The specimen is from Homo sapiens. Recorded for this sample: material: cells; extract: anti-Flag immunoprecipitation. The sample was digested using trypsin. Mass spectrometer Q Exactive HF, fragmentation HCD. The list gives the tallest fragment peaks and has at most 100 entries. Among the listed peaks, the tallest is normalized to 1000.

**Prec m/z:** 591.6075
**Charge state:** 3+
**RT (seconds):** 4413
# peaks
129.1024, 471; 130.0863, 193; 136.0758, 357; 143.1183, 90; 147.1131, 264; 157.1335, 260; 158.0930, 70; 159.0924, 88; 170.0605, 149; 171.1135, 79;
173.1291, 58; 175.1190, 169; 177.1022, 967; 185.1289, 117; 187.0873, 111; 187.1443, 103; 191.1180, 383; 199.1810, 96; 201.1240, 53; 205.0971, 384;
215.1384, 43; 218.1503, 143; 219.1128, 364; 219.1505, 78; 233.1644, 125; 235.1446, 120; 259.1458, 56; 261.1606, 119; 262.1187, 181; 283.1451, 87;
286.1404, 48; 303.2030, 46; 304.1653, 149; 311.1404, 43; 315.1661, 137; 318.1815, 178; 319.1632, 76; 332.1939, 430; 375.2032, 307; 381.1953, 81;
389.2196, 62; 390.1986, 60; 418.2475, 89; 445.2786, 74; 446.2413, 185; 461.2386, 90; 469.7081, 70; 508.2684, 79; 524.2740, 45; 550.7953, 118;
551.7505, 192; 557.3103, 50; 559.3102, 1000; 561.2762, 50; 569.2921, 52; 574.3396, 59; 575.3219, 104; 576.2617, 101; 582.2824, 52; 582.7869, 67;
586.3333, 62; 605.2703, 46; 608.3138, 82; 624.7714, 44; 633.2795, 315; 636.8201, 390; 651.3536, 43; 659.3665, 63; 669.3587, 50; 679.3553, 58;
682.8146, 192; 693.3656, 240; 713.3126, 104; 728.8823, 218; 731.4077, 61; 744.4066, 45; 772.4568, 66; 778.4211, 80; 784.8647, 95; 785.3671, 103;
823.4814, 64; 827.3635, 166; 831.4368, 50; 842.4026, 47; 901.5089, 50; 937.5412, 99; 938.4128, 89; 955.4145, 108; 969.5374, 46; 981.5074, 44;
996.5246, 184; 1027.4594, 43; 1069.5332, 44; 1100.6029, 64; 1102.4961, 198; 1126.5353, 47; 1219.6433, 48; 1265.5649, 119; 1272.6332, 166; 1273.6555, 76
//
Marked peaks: {"129.1024": "y1-H2O", "130.0863": "y1-NH3", "136.0758": "imm Y", "147.1131": "y1", "177.1022": "a2", "187.0873": "b2-H2O", "205.0971": "b2", "262.1187": "b3", "304.1653": "GFV internal", "319.1632": "y2", "390.1986": "y3", "461.2386": "y4", "469.7081": "y8-NH3^2", "551.7505": "y9^2", "576.2617": "y5", "624.7714": "y10-NH3^2", "633.2795": "y10^2", "682.8146": "y11^2", "713.3126": "y6", "784.8647": "y13^2", "785.3671": "y13^2 13C", "827.3635": "y7", "955.4145": "y8", "1102.4961": "y9", "1265.5649": "y10"}
Peptide matches:
  GFGFVYFQNHDAAD(+57.02)K - 90%
Modifications: carbamidomethylation on D14 | Chemical formula: C82H109N21O24 | Monoisotopic mass: 1771.7954 Da | Precursor error: +3.0 ppm | Intensity explained: 37% | Cleavages seen: 13 of 14 | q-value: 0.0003 | Measured neutral mass: 1771.801 Da | Order not fixed by the main ion series: G1-F2